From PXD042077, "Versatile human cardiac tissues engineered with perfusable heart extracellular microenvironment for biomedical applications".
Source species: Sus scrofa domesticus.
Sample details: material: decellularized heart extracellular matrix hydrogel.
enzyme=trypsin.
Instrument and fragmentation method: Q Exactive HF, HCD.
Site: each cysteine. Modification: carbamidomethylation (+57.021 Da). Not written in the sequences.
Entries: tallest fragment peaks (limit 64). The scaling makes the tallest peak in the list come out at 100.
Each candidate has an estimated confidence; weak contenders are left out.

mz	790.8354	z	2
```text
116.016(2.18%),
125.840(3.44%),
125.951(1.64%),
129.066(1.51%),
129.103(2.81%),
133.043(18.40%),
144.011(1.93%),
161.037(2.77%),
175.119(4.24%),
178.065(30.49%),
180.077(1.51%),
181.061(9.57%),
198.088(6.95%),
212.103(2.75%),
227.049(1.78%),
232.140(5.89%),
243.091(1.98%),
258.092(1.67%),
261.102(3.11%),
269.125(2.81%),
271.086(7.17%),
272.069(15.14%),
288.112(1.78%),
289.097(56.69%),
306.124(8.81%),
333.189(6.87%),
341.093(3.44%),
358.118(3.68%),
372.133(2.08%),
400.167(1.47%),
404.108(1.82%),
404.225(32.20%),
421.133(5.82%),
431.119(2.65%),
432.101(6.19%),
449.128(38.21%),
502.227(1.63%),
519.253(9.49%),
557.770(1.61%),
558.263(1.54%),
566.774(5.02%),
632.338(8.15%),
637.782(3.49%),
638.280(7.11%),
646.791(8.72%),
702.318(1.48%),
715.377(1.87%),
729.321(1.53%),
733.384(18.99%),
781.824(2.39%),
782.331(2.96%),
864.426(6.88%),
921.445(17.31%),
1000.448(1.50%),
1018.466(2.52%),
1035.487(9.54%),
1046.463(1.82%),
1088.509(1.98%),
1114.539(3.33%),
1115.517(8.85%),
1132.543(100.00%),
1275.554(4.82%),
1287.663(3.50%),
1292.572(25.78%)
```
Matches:
1. CQCPNGMTLDATGR | near certain
Mods: only the fixed ones
Formula: C60H101N21O23S3
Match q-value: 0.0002
Residues whose order the peaks leave open: C1-Q2
Matched peaks: 1132.543 is y11, 289.097 is b2, 449.128 is b3, 404.225 is y4, 1292.572 is y12, 733.384 is y7, 133.043 is a1, 921.445 is y9, 272.069 is b2-NH3, 1035.487 is y10, 519.253 is y5, 1115.517 is y11-NH3, 646.791 is y12(2+), 632.338 is y6, 271.086 is b2-H2O, 638.280 is y12-NH3(2+), 864.426 is y8, 333.189 is y3, 432.101 is b3-NH3, 232.140 is y2, 421.133 is a3, 566.774 is y11(2+), 1275.554 is y12-NH3, 175.119 is y1, 637.782 is y12-H2O(2+), 1114.539 is y11-H2O, 261.102 is a2, 782.331 is precursor-H2O(2+)+i, 269.125 is PNG internal, 212.103 is PN internal, 431.119 is b3-H2O, 1018.466 is y10-NH3, 781.824 is precursor-H2O(2+), 372.133 is CPN internal, 715.377 is y7-H2O, 258.092 is CP internal, 502.227 is y5-NH3, 557.770 is y11-H2O(2+), 558.263 is y11-NH3(2+), 400.167 is PNGM internal